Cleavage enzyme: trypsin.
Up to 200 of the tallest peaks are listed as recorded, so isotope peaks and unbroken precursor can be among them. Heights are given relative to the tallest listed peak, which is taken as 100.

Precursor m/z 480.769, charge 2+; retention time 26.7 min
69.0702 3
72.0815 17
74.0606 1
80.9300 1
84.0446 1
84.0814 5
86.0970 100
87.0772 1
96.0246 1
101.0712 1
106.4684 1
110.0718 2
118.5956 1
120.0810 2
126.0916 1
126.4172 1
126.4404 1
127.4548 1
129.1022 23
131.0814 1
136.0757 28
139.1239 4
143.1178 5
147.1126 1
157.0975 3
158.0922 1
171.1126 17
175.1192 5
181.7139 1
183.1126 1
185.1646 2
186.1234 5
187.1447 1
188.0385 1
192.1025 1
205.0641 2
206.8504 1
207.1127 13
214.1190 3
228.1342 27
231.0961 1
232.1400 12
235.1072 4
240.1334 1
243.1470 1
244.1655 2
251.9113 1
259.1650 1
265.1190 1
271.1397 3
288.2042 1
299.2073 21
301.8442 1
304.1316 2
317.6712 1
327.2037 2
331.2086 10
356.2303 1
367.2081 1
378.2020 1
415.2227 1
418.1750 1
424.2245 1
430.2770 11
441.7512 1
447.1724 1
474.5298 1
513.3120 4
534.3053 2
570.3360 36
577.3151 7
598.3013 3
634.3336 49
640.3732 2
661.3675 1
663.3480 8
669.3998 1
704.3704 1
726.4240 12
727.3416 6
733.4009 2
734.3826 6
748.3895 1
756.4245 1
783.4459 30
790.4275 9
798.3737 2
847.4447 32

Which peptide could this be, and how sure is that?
{"IGGVGM[+15.9949]VVGR": 0.99}

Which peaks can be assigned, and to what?
72.0815 [immonium V], 86.0970 [immonium L/I], 129.1022 [int(GV-CO)], 143.1178 [a2], 157.0975 [int(GV)], 158.0922 [y1-NH3], 171.1126 [b2], 175.1192 [y1], 205.0641 [int(GM[+15.9949])], 214.1190 [int(GGV)], 228.1342 [b3], 232.1400 [y2], 271.1397 [int(GGVG)], 299.2073 [a4], 304.1316 [int(VGM[+15.9949])], 317.6712 [y6++], 327.2037 [b4], 331.2086 [y3], 367.2081 [y7++], 424.2245 [y9++], 430.2770 [y4], 513.3120 [y5-CH4SO], 570.3360 [y6-CH4SO], 577.3151 [y5], 634.3336 [y6], 669.3998 [y7-CH4SO], 726.4240 [y8-CH4SO], 733.4009 [y7], 783.4459 [y9-CH4SO], 790.4275 [y8], 847.4447 [y9]

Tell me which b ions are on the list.
b2, b3 and b4.

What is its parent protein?
D-3-phosphoglycerate dehydrogenase (SMACR_03452, A0A8S8ZXM4), residues 559 to 568.